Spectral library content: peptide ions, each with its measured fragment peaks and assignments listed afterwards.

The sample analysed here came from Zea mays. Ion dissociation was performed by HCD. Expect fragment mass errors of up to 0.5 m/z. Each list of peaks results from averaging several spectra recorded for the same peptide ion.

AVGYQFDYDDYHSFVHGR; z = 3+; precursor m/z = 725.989
	136.0 = 100 [immonium Y]
	129.4 = 60
	702.5 = 50 [y(6)]
	143.1 = 45 [a(2)]
	840.5 = 42
	939.5 = 41
	829.6 = 38 [y(13) 2+]
	1224.7 = 35
	713.4 = 30
	826.5 = 30
	717.6 = 27
	816.5 = 27
	1003.6 = 27 [y(16) 2+]
	171.1 = 26 [b(2)]
	147.1 = 25
	193.2 = 24
	885.5 = 23
	1109.7 = 23
	698.5 = 23 [y(11) 2+]
	468.3 = 22 [y(4)]
	369.2 = 22 [y(3)]
	884.7 = 22
	175.2 = 21 [y(1)]
	559.4 = 21 [y(9) 2+]
	1002.6 = 21 [y(8)]
	839.5 = 20 [y(7)]
	703.5 = 20 [y(6) isotope]
	714.4 = 19
	492.4 = 19
	1323.7 = 18
	638.4 = 18 [a(6)]
	232.2 = 18 [y(2)]
	607.3 = 18
	294.3 = 17
	1232.6 = 17 [y(10)]
	228.3 = 17 [b(3)]
	841.6 = 16
	574.0 = 16
	615.5 = 16 [y(5)]
	720.4 = 16
	130.1 = 16
	612.4 = 16
	343.2 = 16
	756.0 = 15 [y(12) 2+]
	986.5 = 15
	989.7 = 15
	420.2 = 15
	466.4 = 15
	485.3 = 15
	940.5 = 14
	501.5 = 14
	869.5 = 14
	747.3 = 14
	804.5 = 14
	616.6 = 14
	1158.6 = 14
	814.5 = 14
	1004.6 = 14
	817.5 = 13
	187.2 = 13
	769.5 = 13
	1053.6 = 13
	579.5 = 13
	235.1 = 13
How sure: 0.99

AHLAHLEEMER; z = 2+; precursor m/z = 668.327
	209.2 = 100 [b(2)]
	1014.6 = 88 [y(8)]
	322.3 = 65 [b(3)]
	943.5 = 59 [y(7)]
	1127.6 = 56 [y(9)]
	806.5 = 30 [y(6)]
	1015.5 = 28 [y(8) isotope]
	564.4 = 26 [y(4) or y(9) 2+]
	693.4 = 22 [y(5)]
	1128.6 = 22 [y(9) isotope]
	633.1 = 20 [y(10) 2+]
	944.6 = 19 [y(7) isotope]
	192.1 = 19
	175.1 = 16 [y(1)]
	650.7 = 16
	181.1 = 15 [a(2)]
	393.3 = 14 [b(4)]
	472.2 = 13 [y(7) 2+]
	304.2 = 12 [y(2) or b(3)-H2O]
	435.3 = 11 [y(3)]
	350.3 = 10
	807.5 = 9 [y(6) isotope]
	251.2 = 9
	136.0 = 9
	166.1 = 8
	530.4 = 8 [b(5)]
	651.4 = 8
	210.2 = 8
	502.4 = 6 [a(5)]
	323.2 = 6
	223.2 = 6
	659.6 = 6 [prec-H2O 2+]
	621.1 = 6
	889.5 = 5
	643.5 = 5 [b(6)]
	375.2 = 5 [b(4)-H2O]
	472.9 = 4
	694.4 = 4 [y(5) isotope]
	387.3 = 4
	408.2 = 4
	279.2 = 3
	147.2 = 3
	178.1 = 3
	901.5 = 3 [b(8)]
	445.4 = 3
	386.3 = 3
	953.6 = 3
	565.3 = 3
	507.6 = 3
	129.5 = 3
	394.3 = 3 [b(4) isotope]
	440.3 = 3
	615.4 = 3 [a(6)]
	261.2 = 3
	926.6 = 3 [y(7)-NH3]
	451.2 = 2
	997.6 = 2
	287.2 = 2 [y(2)-NH3]
	840.5 = 2
	508.4 = 2
	335.2 = 2
	365.4 = 2 [a(4)]
	825.6 = 2
	1110.7 = 2 [y(9)-NH3]
How sure: 0.99